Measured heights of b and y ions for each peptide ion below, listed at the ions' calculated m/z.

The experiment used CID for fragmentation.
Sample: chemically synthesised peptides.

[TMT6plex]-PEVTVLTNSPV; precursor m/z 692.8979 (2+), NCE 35
<peaks>
1170.657 = 100 <b9>
1083.625 = 22 <b8>
1058.573 = 4 <y10>
969.582 = 17 <b7>
929.530 = 3 <y9>
868.534 = 47 <b6>
830.462 = 5 <y8>
755.450 = 37 <b5>
729.414 = 5 <y7>
656.382 = 13 <b4>
630.346 = 34 <y6>
555.334 = 8 <b3>
517.262 = 28 <y5>
456.266 = 4 <b2>
416.214 = 24 <y4>
302.171 = 18 <y3>
215.139 = 32 <y2>
</peaks>

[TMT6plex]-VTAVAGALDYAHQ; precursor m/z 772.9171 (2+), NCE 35
<peaks>
1398.758 = 16 <b12>
1261.699 = 100 <b11>
1216.596 = 11 <y12>
1190.662 = 31 <b10>
1115.548 = 3 <y11>
1044.511 = 8 <y10>
1027.599 = 78 <b9>
945.442 = 13 <y9>
912.572 = 22 <b8>
874.405 = 10 <y8>
817.384 = 3 <y7>
799.488 = 35 <b7>
746.347 = 9 <y6>
728.450 = 22 <b6>
699.883 = 67 <b12^2>
671.429 = 26 <b5>
633.263 = 11 <y5>
608.801 = 1 <y12^2>
600.392 = 37 <b4>
558.278 = 2 <y11^2>
518.236 = 18 <y4>
501.323 = 16 <b3>
473.225 = 2 <y9^2>
430.286 = 6 <b2>
373.677 = 3 <y6^2>
355.172 = 7 <y3>
329.239 = 9 <b1>
284.135 = 20 <y2>
</peaks>

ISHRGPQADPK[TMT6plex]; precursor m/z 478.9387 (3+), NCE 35
<peaks>
962.480 = 14 <b9>
847.453 = 4 <b8>
661.362 = 59 <y10^2>
659.393 = 14 <y4>
648.358 = 2 <b6>
617.846 = 100 <y9^2>
588.355 = 22 <y3>
551.305 = 8 <b5>
549.317 = 41 <y8^2>
530.270 = 10 <b10^2>
494.283 = 14 <b4>
471.266 = 8 <y7^2>
442.756 = 35 <y6^2>
424.230 = 57 <b8^2>
394.229 = 4 <y5^2>
388.712 = 51 <b7^2>
376.276 = 27 <y1>
338.182 = 6 <b3>
324.682 = 10 <b6^2>
294.681 = 8 <y3^2>
276.156 = 2 <b5^2>
247.645 = 6 <b4^2>
237.168 = 45 <y2^2>
201.123 = 10 <b2>
</peaks>

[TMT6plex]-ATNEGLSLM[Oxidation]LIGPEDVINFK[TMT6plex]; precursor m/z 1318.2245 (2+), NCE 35
<peaks>
1999.062 = 3 <b17>
1991.109 = 6 <y16>
1885.978 = 3 <b16>
1821.003 = 3 <y14>
1786.909 = 10 <b15>
1733.971 = 3 <y13>
1671.882 = 3 <b14>
1620.887 = 6 <y12>
1473.851 = 16 <y11>
1445.787 = 13 <b12>
1388.766 = 39 <b11>
1360.767 = 19 <y10>
1275.682 = 26 <b10>
1247.683 = 100 <y9>
1190.662 = 26 <y8>
1162.598 = 16 <b9>
1015.562 = 23 <b8>
964.567 = 10 <y6>
902.478 = 23 <b7>
849.540 = 29 <y5>
815.446 = 19 <b6>
750.471 = 10 <y4>
702.362 = 13 <b5>
645.341 = 23 <b4>
637.387 = 23 <y3>
523.344 = 13 <y2>
516.298 = 6 <b3>
</peaks>

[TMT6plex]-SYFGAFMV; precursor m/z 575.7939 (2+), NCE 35
<peaks>
1033.501 = 6 <b7>
902.461 = 100 <b6>
755.393 = 22 <b5>
671.322 = 6 <y6>
627.334 = 4 <b3>
524.254 = 4 <y5>
480.266 = 6 <b2>
396.195 = 11 <y3>
249.127 = 15 <y2>
</peaks>

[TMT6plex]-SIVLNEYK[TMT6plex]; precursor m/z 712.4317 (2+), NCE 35
<peaks>
1107.661 = 24 <y7>
1048.588 = 23 <b7>
994.577 = 70 <y6>
895.509 = 99 <y5>
885.524 = 70 <b6>
782.425 = 86 <y4>
756.482 = 30 <b5>
668.382 = 32 <y3>
642.439 = 67 <b4>
539.339 = 93 <y2>
529.355 = 100 <b3>
430.286 = 74 <b2>
376.276 = 46 <y1>
317.202 = 48 <b1>
</peaks>

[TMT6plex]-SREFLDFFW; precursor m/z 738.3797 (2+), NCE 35
<peaks>
1271.662 = 8 <b8>
1124.594 = 13 <b7>
977.525 = 13 <b6>
874.413 = 2 <y6>
862.498 = 4 <b5>
749.414 = 2 <b4>
727.345 = 2 <y5>
636.335 = 88 <b8^2>
614.261 = 7 <y4>
602.346 = 6 <b3>
580.282 = 5 <y8^2>
562.801 = 45 <b7^2>
499.234 = 2 <y3>
489.266 = 100 <b6^2>
473.303 = 4 <b2>
431.753 = 57 <b5^2>
375.211 = 4 <b4^2>
352.166 = 7 <y2>
317.202 = 2 <b1>
</peaks>

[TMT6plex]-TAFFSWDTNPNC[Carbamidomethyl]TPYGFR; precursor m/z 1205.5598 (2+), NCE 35
<peaks>
1861.796 = 14 <y15>
1771.795 = 7 <b13>
1714.728 = 26 <y14>
1670.747 = 5 <b12>
1627.696 = 15 <y13>
1510.716 = 5 <b11>
1441.616 = 26 <y12>
1396.673 = 3 <b10>
1326.590 = 99 <y11>
1299.621 = 50 <b9>
1225.542 = 17 <y10>
1185.578 = 10 <b8>
1111.499 = 75 <y9>
1084.530 = 100 <b7>
1040.454 = 3 <y17^2>
1014.446 = 5 <y8>
1004.936 = 1 <y16^2>
969.503 = 10 <b6>
931.402 = 1 <y15^2>
900.403 = 7 <y7>
783.424 = 22 <b5>
740.373 = 9 <y6>
696.392 = 27 <b4>
639.325 = 21 <y5>
549.323 = 28 <b3>
542.272 = 6 <y4>
402.255 = 9 <b2>
379.209 = 2 <y3>
</peaks>

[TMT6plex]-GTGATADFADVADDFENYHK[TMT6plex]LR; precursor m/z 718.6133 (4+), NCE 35
<peaks>
1136.542 = 10 <b10>
1113.993 = 1 <b19^2>
1092.532 = 4 <y16^2>
1035.018 = 7 <y15^2>
1021.515 = 3 <b9>
961.484 = 33 <y14^2>
950.478 = 6 <b8>
925.965 = 60 <y13^2>
899.778 = 4 <b21^3>
868.452 = 16 <y12^2>
862.421 = 2 <y21^3>
818.918 = 100 <y11^2>
809.731 = 3 <y19^3>
803.410 = 29 <b7>
786.052 = 4 <y18^3>
783.399 = 25 <y10^2>
782.520 = 2 <y4>
752.369 = 4 <y17^3>
728.690 = 2 <y16^3>
725.886 = 9 <y9^2>
690.348 = 17 <y15^3>
688.383 = 15 <b6>
668.372 = 10 <y8^2>
645.461 = 1 <y3>
641.325 = 8 <y14^3>
617.346 = 10 <b5>
594.838 = 4 <y7^2>
579.304 = 4 <y12^3>
546.281 = 2 <y11^3>
530.317 = 4 <y6^2>
522.602 = 1 <y10^3>
516.298 = 9 <b4>
484.260 = 1 <y9^3>
473.295 = 3 <y5^2>
445.261 = 2 <b3>
391.764 = 2 <y4^2>
388.239 = 2 <b2>
288.203 = 3 <y2>
</peaks>

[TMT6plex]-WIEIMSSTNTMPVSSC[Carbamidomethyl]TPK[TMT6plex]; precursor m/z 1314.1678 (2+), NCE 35
<peaks>
1969.959 = 3 <y16>
1893.929 = 2 <b15>
1856.875 = 11 <y15>
1806.897 = 2 <b14>
1725.835 = 11 <y14>
1719.865 = 8 <b13>
1638.803 = 9 <y13>
1620.796 = 3 <b12>
1551.771 = 11 <y12>
1523.744 = 25 <b11>
1450.723 = 12 <y11>
1392.703 = 19 <b10>
1336.680 = 9 <y10>
1291.655 = 15 <b9>
1235.633 = 21 <y9>
1177.612 = 7 <b8>
1106.547 = 28 <y18^2>
1104.592 = 100 <y8>
1076.565 = 7 <b7>
1050.005 = 2 <y17^2>
1007.539 = 4 <y7>
989.533 = 14 <b6>
985.483 = 4 <y16^2>
908.471 = 29 <y6>
902.501 = 24 <b5>
821.439 = 12 <y5>
819.905 = 1 <y13^2>
776.389 = 1 <y12^2>
771.460 = 29 <b4>
734.407 = 6 <y4>
668.844 = 1 <y10^2>
658.376 = 35 <b3>
618.320 = 2 <y9^2>
574.376 = 8 <y3>
529.334 = 8 <b2>
473.328 = 32 <y2>
416.250 = 11 <b1>
376.276 = 6 <y1>
</peaks>

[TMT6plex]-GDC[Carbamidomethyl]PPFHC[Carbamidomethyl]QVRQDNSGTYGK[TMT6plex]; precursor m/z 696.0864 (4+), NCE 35
<peaks>
1198.590 = 1 <y9>
1093.489 = 9 <b17^2>
1070.532 = 3 <y8>
1062.018 = 8 <y16^2>
1042.965 = 15 <b16^2>
1040.482 = 3 <b7>
1014.454 = 8 <b15^2>
1013.492 = 10 <y15^2>
970.938 = 10 <b14^2>
955.505 = 27 <y7>
939.958 = 42 <y14^2>
913.917 = 8 <b13^2>
903.423 = 33 <b6>
871.428 = 75 <y13^2>
856.403 = 4 <b12^2>
841.462 = 7 <y6>
802.690 = 8 <b19^3>
794.042 = 41 <y18^3>
792.374 = 8 <b11^2>
791.413 = 21 <y12^2>
783.683 = 19 <b18^3>
756.355 = 4 <b5>
754.430 = 16 <y5>
740.699 = 15 <y17^3>
729.328 = 41 <b17^3>
727.383 = 10 <y11^2>
714.324 = 31 <b10^2>
708.348 = 6 <y16^3>
677.849 = 25 <y10^2>
676.639 = 29 <b15^3>
675.997 = 6 <y15^3>
664.789 = 22 <b9^2>
659.302 = 9 <b4>
647.628 = 23 <b14^3>
626.974 = 24 <y14^3>
609.614 = 100 <b13^3>
600.760 = 7 <b8^2>
599.799 = 2 <y9^2>
596.361 = 54 <y3>
581.288 = 2 <y13^3>
571.271 = 4 <b12^3>
562.249 = 37 <b3>
535.769 = 2 <y8^2>
528.585 = 4 <b11^3>
520.745 = 16 <b7^2>
433.297 = 67 <y2>
402.219 = 45 <b2>
377.718 = 2 <y5^2>
376.276 = 11 <y1>
349.208 = 1 <y4^2>
298.684 = 4 <y3^2>
287.192 = 2 <b1>
</peaks>

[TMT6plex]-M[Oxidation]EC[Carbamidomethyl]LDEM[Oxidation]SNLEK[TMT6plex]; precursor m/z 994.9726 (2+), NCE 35
<peaks>
1613.669 = 33 <b11>
1095.555 = 100 <y7>
894.390 = 100 <b5>
376.276 = 67 <y1>
</peaks>